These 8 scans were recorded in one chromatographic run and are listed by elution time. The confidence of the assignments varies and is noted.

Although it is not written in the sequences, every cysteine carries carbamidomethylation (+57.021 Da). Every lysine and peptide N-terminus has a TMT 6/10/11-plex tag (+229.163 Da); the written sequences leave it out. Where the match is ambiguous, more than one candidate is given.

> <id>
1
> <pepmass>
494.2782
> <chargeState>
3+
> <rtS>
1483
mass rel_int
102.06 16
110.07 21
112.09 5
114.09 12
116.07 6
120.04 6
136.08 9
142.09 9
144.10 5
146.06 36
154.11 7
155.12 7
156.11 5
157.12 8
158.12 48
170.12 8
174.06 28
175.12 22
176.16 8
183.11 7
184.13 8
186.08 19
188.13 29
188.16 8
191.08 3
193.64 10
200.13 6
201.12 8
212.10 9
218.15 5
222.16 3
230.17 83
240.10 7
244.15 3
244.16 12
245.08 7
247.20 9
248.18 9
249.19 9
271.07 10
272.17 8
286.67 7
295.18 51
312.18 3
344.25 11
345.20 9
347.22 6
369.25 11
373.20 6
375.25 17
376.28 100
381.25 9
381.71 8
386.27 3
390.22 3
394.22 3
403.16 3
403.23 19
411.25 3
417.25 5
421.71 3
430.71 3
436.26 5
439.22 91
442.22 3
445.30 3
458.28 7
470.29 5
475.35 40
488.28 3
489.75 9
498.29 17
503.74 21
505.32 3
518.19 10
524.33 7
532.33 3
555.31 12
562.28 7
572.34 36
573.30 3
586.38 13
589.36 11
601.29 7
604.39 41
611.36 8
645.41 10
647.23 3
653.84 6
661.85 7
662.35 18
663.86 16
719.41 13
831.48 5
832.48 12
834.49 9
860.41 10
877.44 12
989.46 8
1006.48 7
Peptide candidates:
* RW(diox)GTDEVK 85%
Share of listed intensity explained: 37% | From protein: Annexin A4 (Anxa4, P97429) | Protein positions: 185-192 | Organism: Mus musculus | Precursor neutral mass: 1479.813 Da | Order not fixed by the main ion series: W2-T4
Identified fragments: imm(E) = 102.06, imm(R-NH3) = 112.09, b1++ = 193.64, tag ion = 230.17, b4-NH3++ = 373.20, y1 = 376.28, b4++ = 381.71, b1 = 386.27, b5++ = 439.22, y2 = 475.35, parent-H2O+++ = 488.28, b6++ = 503.74, y3-H2O = 586.38, y3 = 604.39, y4 = 719.41, b5-NH3 = 860.41, b5 = 877.44, b6-NH3 = 989.46, b6 = 1006.48

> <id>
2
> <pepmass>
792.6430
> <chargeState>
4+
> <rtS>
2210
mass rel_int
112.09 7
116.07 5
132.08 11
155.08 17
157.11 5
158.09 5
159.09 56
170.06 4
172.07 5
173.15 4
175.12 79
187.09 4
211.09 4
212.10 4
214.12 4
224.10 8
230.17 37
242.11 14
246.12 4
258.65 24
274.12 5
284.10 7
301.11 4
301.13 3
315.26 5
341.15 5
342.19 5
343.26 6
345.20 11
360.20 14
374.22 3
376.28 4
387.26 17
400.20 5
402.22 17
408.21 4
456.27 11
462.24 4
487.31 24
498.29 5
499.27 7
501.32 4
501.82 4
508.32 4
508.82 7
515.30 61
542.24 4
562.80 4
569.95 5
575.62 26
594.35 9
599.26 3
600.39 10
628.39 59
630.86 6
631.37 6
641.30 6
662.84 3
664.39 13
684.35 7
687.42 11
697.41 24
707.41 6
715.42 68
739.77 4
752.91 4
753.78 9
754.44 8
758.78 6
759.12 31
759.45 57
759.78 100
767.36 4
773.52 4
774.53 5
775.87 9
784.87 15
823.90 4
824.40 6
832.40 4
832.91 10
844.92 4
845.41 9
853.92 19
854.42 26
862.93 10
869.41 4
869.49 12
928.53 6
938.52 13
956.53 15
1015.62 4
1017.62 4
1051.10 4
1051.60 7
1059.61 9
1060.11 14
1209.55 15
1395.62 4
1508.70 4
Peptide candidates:
* DGLLSPGSWNGEPGGEGSRPATPSDGAGRR as its M+1 isotope 75%
* DGLLSPGSWN(deam)GEPGGEGSRPATPSDGAGRR 10%
The extra dalton could be deamidation or an isotope peak.
From protein: Junctophilin-2 (Jph2, Q9ET78) | Protein positions: 497-526 | Organism: Mus musculus | Precursor neutral mass: 3166.543 Da (M+1 peak)
Identified fragments (top candidate): imm(R-NH3) = 112.09, internal PG = 155.08, y1-H2O = 157.11, y1-NH3 = 158.09, imm(W) = 159.09, internal NG = 172.07, y1 = 175.12, internal PGG = 212.10, internal SPG-H2O = 224.10, tag ion = 230.17, internal SPG = 242.11, internal SW-CO = 246.12, y5++ = 258.65, internal SW = 274.12, internal NGE = 301.11, internal WN = 301.13, internal GEPG = 341.15, internal GAGR = 342.19, b1 = 345.20, a2 = 374.22, b2 = 402.22, y8++ = 408.21, y14+++ = 462.24, a3 = 487.31, y5-NH3 = 499.27, b3 = 515.30, internal PGSWN = 542.24, y18+++ = 575.62, internal PGSWNG = 599.26, a4 = 600.39, b4 = 628.39, y14-NH3++ = 684.35, a5 = 687.42, b5-H2O = 697.41, b5 = 715.42, y18-H2O++ = 853.92, y18-NH3++ = 854.42, y18++ = 862.93, b7 = 869.49, a8 = 928.53, b8-H2O = 938.52, b8 = 956.53

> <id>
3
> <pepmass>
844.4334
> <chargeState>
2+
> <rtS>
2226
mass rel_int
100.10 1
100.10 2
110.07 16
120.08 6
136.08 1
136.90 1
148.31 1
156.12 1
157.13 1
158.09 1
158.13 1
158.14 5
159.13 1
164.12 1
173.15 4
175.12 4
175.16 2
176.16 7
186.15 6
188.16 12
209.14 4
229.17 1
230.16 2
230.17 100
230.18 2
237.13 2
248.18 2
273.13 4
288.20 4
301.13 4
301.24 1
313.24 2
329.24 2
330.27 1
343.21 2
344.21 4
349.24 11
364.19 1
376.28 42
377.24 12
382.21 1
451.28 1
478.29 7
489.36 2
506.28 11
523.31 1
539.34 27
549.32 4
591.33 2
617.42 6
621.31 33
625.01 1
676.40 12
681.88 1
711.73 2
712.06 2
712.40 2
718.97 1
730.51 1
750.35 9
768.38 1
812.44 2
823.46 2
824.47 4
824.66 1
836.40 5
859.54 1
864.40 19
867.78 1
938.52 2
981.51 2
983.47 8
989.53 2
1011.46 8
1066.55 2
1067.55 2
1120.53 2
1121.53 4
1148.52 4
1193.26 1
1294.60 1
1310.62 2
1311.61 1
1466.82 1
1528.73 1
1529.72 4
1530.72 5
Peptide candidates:
* FEDENFHYK as its M+1 isotope 99%
Share of listed intensity explained: 72% | From protein: Peptidyl-prolyl cis-trans isomerase D (Ppid, Q9CR16) | Protein positions: 103-111 | Organism: Mus musculus | Precursor neutral mass: 1686.852 Da (M+1 peak) | Order not fixed by the main ion series: none
Identified fragments: imm(H) = 110.07, imm(F) = 120.08, imm(Y) = 136.08, tag ion = 230.17, internal HY-CO = 273.13, internal HY = 301.13, a1 = 349.24, y1 = 376.28, b1 = 377.24, a2 = 478.29, b2 = 506.28, y2 = 539.34, b3 = 621.31, y3 = 676.40, b4 = 750.35, y4 = 823.46, y4 iso1 = 824.47, a5 = 836.40, b5 = 864.40, a6 = 983.47, b6 = 1011.46, y6 = 1066.55, y6 iso1 = 1067.55, a7 = 1120.53, a7 iso1 = 1121.53, b7 = 1148.52, y8 = 1310.62

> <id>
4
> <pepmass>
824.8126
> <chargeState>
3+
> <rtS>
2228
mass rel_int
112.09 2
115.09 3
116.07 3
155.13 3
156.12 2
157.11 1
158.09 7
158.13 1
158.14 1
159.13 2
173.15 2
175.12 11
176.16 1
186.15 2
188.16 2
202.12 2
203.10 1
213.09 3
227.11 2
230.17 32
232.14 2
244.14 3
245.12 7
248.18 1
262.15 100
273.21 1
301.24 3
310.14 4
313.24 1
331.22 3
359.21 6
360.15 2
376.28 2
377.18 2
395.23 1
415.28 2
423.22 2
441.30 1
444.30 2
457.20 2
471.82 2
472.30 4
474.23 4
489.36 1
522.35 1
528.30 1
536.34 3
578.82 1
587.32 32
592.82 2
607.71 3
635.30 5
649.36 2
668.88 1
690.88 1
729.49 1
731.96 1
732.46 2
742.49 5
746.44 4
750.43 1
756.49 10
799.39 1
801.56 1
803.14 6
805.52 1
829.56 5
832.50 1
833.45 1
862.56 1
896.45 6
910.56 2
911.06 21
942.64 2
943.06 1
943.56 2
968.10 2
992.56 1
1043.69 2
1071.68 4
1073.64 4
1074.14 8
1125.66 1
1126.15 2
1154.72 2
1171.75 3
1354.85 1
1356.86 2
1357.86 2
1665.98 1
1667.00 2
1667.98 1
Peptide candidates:
* EIKLEM(ox)KPPDIPDSR as its M+1 isotope 99%
Share of listed intensity explained: 66% | From protein: Titin (Ttn, A2ASS6) | Protein positions: 9815-9829 | Organism: Mus musculus | Precursor neutral mass: 2471.416 Da (M+1 peak) | Order not fixed by the main ion series: M6-K7, P9-D10
Identified fragments: imm(R-NH3) = 112.09, y1-H2O = 157.11, y1-NH3 = 158.09, y1 = 175.12, internal PD = 213.09, tag ion = 230.17, y2-H2O = 244.14, y2-NH3 = 245.12, y2 = 262.15, internal PPD = 310.14, a1 = 331.22, b1 = 359.21, y3-NH3 = 360.15, y3 = 377.18, b3++ = 415.28, internal PPDI = 423.22, a2 = 444.30, y4-NH3 = 457.20, b4++ = 471.82, b2 = 472.30, y4 = 474.23, b5++ = 536.34, y5 = 587.32, internal PPDIPD = 635.30, y7 = 799.39, a3 = 801.56, parent-CH4SO+++ = 803.14, b3 = 829.56, y8 = 896.45, b4 = 942.64, b10++ = 943.06, b10++ iso1 = 943.56, a5 = 1043.69, b5 = 1071.68, b6-CH4SO = 1154.72

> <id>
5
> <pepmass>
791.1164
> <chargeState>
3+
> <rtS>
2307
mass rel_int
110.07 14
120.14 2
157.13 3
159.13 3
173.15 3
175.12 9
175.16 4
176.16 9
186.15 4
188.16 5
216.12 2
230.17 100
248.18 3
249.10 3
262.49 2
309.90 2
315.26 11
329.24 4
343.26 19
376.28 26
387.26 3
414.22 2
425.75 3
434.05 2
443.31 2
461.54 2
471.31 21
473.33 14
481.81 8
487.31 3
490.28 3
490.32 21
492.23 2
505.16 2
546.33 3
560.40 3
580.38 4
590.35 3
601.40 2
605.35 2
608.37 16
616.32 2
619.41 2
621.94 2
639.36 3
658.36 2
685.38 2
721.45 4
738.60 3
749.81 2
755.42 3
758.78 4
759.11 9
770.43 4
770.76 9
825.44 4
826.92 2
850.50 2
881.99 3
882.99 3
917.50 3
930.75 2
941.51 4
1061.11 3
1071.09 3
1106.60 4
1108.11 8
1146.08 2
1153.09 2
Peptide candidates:
* LQHLEELGEEKDNK as its M+2 isotope 99%
Share of listed intensity explained: 60% | From protein: Golgin subfamily A member 4 (Golga4, Q91VW5) | Protein positions: 1581-1594 | Organism: Mus musculus | Precursor neutral mass: 2370.327 Da (M+2 peak) | Order not fixed by the main ion series: G8-E9
Identified fragments: imm(H) = 110.07, tag ion = 230.17, a1 = 315.26, b1 = 343.26, y1 = 376.28, b5++ = 425.75, a2 = 443.31, b2 = 471.31, y4++ = 481.81, b6++ = 490.28, y2 = 490.32, y5++ = 546.33, a3 = 580.38, y3 = 605.35, b3 = 608.37, y7++ = 639.36, b4 = 721.45, b5 = 850.50, b11++ = 882.99, y12-NH3++ = 941.51

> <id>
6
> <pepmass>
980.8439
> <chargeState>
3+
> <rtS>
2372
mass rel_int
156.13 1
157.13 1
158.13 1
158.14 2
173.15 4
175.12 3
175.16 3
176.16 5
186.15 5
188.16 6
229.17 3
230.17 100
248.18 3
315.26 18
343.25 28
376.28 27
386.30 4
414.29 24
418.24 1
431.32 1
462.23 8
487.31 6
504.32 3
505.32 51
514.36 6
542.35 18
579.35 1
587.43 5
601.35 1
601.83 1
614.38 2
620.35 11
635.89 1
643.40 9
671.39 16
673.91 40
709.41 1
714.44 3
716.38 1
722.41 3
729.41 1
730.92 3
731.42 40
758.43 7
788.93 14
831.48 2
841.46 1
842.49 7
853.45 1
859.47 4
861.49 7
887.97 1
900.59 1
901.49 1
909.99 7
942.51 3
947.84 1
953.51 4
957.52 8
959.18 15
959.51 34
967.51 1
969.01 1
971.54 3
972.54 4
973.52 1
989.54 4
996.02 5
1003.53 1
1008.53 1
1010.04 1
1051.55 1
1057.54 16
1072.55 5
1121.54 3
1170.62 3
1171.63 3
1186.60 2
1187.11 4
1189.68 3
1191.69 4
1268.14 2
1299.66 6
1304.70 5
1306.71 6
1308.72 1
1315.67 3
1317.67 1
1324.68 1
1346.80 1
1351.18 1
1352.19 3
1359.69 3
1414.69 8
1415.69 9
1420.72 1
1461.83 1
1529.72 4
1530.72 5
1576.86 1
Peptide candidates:
* LAQESTM(diox)DVENDKQQLDEK 85%
Share of listed intensity explained: 60% | From protein: Myosin-1 (Myh1, Q5SX40) | Protein positions: 1068-1086 | Organism: Mus musculus | Precursor neutral mass: 2939.510 Da | Order not fixed by the main ion series: M7-N11, Q15-L16
Identified fragments: tag ion = 230.17, a1 = 315.26, b1 = 343.25, y1 = 376.28, a2 = 386.30, b2 = 414.29, y2-H2O = 487.31, y2 = 505.32, a3 = 514.36, b3 = 542.35, internal DKQ = 601.35, internal KQQ = 614.38, y3 = 620.35, a4 = 643.40, b4 = 671.39, y7++ = 673.91, internal ENDK = 716.38, y8-H2O++ = 722.41, internal DKQQ = 729.41, y8++ = 731.42, b5 = 758.43, a6 = 831.48, b6-H2O = 841.46, b6 = 859.47, y5 = 861.49, y6-H2O = 971.54, y6 = 989.54, y7 = 1346.80, y8 = 1461.83

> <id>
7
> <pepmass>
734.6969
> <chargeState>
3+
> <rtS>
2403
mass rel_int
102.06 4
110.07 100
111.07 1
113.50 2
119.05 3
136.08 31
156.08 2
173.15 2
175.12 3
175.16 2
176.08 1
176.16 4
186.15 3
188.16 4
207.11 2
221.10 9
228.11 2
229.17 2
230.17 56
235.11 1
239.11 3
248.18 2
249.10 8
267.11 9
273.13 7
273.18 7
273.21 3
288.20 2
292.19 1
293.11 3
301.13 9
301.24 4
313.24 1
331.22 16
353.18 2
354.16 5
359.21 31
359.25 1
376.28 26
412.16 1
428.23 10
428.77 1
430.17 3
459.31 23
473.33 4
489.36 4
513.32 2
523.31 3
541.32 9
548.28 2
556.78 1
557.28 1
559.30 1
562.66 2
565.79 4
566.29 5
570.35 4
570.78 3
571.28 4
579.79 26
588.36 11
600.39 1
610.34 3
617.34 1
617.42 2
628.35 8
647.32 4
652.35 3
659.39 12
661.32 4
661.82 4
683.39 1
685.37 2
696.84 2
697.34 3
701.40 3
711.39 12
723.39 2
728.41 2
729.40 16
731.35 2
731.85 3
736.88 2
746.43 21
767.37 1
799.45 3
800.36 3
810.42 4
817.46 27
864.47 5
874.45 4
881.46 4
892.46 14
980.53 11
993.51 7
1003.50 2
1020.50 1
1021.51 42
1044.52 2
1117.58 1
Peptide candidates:
* ES(-h2o)LSTYEHYASAEM(ox)K 75%
* ESLS(-h2o)TYEHYASAEM(ox)K 10%
Too few site-determining ions to place the modification firmly.
From protein: Titin (Ttn, A2ASS6) | Protein positions: 34312-34326 | Organism: Mus musculus | Precursor neutral mass: 2201.069 Da
Identified fragments (top candidate): imm(E) = 102.06, imm(H) = 110.07, imm(Y) = 136.08, internal YA-CO = 207.11, tag ion = 230.17, internal YA = 235.11, internal EH-CO = 239.11, internal EH-H2O = 249.10, internal EH = 267.11, internal HY-CO = 273.13, internal YE = 293.11, internal HY = 301.13, a1 = 331.22, b1 = 359.21, y1-NH3 = 359.25, y1 = 376.28, internal YEH-H2O = 412.16, b2 = 428.23, internal YEH = 430.17, y2-CH4SO = 459.31, a3 = 513.32, y2 = 523.31, b3 = 541.32, b8-H2O++ = 570.78, b8-H2O++ iso1 = 571.28, b8++ = 579.79, y3-CH4SO = 588.36, b4-H2O = 610.34, b4 = 628.35, y3 = 652.35, y4-CH4SO = 659.39, b9++ = 661.32, b9++ iso1 = 661.82, b10++ = 696.84, b10++ iso1 = 697.34, a5 = 701.40, b5-H2O = 711.39, y4 = 723.39, b5 = 729.40, b11-H2O++ = 731.35, y5-CH4SO = 746.43, y5 = 810.42, y6-CH4SO = 817.46, a6 = 864.47, b6-H2O = 874.45, y6 = 881.46, b6 = 892.46, y7-CH4SO = 980.53, a7 = 993.51, b7-H2O = 1003.50, b7 = 1021.51, y7 = 1044.52, y8-CH4SO = 1117.58

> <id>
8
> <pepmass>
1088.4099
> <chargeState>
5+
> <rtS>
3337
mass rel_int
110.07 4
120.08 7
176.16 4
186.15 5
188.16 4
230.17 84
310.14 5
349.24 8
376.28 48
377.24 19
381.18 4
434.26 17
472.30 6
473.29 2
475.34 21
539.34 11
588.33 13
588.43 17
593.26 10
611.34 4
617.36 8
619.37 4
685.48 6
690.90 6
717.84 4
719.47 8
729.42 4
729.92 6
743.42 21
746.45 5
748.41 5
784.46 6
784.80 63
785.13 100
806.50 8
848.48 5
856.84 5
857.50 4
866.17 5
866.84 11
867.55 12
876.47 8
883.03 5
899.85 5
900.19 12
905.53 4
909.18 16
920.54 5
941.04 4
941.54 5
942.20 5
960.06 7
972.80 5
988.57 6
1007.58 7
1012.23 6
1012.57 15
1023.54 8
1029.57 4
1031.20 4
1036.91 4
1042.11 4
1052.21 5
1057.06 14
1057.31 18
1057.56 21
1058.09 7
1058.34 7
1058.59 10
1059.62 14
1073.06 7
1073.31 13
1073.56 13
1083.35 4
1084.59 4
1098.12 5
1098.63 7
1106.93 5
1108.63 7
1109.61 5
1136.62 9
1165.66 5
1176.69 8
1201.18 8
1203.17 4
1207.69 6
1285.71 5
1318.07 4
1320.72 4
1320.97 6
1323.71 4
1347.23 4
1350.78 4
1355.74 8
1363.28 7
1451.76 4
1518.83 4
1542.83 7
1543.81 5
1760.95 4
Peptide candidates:
* FGPGPPCVSKPLLAKDPFEPPDAPDKPIVEDVTSNSMLVK as its M+3 isotope 99%
Share of listed intensity explained: 60% | From protein: Titin (Ttn, A2ASS6) | Protein positions: 16672-16711 | Organism: Mus musculus | Precursor neutral mass: 5437.013 Da (M+3 peak) | Order not fixed by the main ion series: P3-G4, P5-K10, P11-L12, L13-K15, P17-F18, P21-D22, P24-D25, K26-V29, E30-D31
Identified fragments: imm(F) = 120.08, tag ion = 230.17, internal PPD = 310.14, a1 = 349.24, y1 = 376.28, b1 = 377.24, internal PPDA = 381.18, b2 = 434.26, y2 = 475.34, b4 = 588.33, y3 = 588.43, internal PPDAPD = 593.26, y4 = 719.47, b10++ = 743.42, b15+++ = 746.45, b16+++ = 784.80, b16+++ iso1 = 785.13, y5 = 806.50, b12++ = 848.48, b18+++ = 866.17, internal PLLAKD = 867.55, b19+++ = 909.18, y6 = 920.54, b20+++ = 941.54, y7 = 1007.58, b22+++ = 1012.23, b22+++ iso1 = 1012.57, y15++ = 1059.62, y8 = 1108.63, y17++ = 1165.66, b16++ = 1176.69, y18++ = 1201.18, y9 = 1207.69, y21-NH3++ = 1347.23, y21++ = 1355.74, b19++ = 1363.28, y11 = 1451.76

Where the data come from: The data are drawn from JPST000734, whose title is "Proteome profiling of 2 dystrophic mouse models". The sample was taken from Mus musculus. The sample: strain: C57BL/6 background; material: tibialis anterior muscle; health: mixed: healthy and Duchenne muscular dystrophy models; time: 16 weeks of age; multiplexed genotypes: wild type, mdx, mdx52 (3 mice each); fraction: IEF fraction 60. Protein cleavage by trypsin. Instrument used: Q Exactive. Fragmentation used: HCD.